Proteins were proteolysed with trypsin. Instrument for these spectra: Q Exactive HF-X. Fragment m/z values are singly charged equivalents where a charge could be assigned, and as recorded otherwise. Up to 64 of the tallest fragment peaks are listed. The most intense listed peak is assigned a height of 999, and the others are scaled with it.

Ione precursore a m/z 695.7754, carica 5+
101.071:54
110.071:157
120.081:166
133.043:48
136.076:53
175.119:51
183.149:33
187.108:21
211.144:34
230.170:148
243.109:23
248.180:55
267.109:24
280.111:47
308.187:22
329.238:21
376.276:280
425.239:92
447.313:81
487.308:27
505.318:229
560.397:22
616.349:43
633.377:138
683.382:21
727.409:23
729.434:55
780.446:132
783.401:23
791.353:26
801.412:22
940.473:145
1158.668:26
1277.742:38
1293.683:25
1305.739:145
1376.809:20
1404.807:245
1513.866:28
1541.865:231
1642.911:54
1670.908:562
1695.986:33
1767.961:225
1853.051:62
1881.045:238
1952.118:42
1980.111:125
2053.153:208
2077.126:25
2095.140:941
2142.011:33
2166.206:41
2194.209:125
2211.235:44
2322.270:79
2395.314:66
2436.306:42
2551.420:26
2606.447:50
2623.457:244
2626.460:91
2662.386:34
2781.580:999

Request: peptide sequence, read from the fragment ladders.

Since the precursor at m/z 695.7754 has charge 5+, its neutral mass is 3473.841 Da.

Beginning at water plus a proton (19.018), read the y ions from the C-terminus:
y1 376.276: +357.258 = K(+229.16)
y2 505.318: +129.042 = E
y3 633.377: +128.059 = Q
y4 780.446: +147.069 = F
y5 940.473: +160.027 = C(+57.02)
Beyond the last y ion, up to the whole peptide (MH+): 2534.37 = residues not identified by this step

b series, reading in from the N-terminus, initial value a proton (1.007):
b 1158.668: +1157.661 = residues not identified by this step
b 1305.739: +147.071 = F
b 1404.807: +99.068 = V
b 1541.865: +137.058 = H
b 1670.908: +129.043 = E
b 1767.961: +97.053 = P
b 1881.045: +113.084 = L/I
b 1980.111: +99.066 = V
b 2095.140: +115.029 = D
b 2194.209: +99.069 = V
b 2322.270: +128.061 = Q
b 2436.306: +114.036 = N

Joining the ladders at b 2436.306 and y 940.473: 99.08 = V

That gives {1157.661}FVHEPLVDVQNVC(+57.02)FQEK(+229.16); these steps do not settle the rest. Read L as L or I.

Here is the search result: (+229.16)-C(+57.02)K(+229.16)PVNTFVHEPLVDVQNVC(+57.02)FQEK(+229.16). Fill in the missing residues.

1157.661 Da is (+229.16)-C(+57.02)K(+229.16)PVNT, whose residues add up to 1157.663.
Its calculated mass is 3473.841 Da, and the precursor gives 3473.841.

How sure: 99%
Annotated peaks:
m/z 101.071: Q immonium
m/z 110.071: H immonium
m/z 120.081: F immonium
m/z 133.043: C(cam) immonium
m/z 183.149: int PL-28
m/z 211.144: int PL
m/z 230.170: tag ion
m/z 243.109: int QN
m/z 267.109: int HE
m/z 308.187: y3-18^2
m/z 376.276: y1
m/z 425.239: int PLVD
m/z 487.308: y2-18
m/z 505.318: y2
m/z 616.349: y3-17
m/z 633.377: y3
m/z 780.446: y4
m/z 940.473: y5
m/z 1158.668: b6
m/z 1277.742: a7
m/z 1305.739: b7
m/z 1376.809: a8
m/z 1404.807: b8
m/z 1513.866: a9
m/z 1541.865: b9
m/z 1642.911: a10
m/z 1670.908: b10
m/z 1767.961: b11
m/z 1853.051: a12
m/z 1881.045: b12
m/z 1952.118: a13
m/z 1980.111: b13
m/z 2077.126: b14-18
m/z 2095.140: b14
m/z 2166.206: a15
m/z 2194.209: b15
m/z 2322.270: b16
m/z 2436.306: b17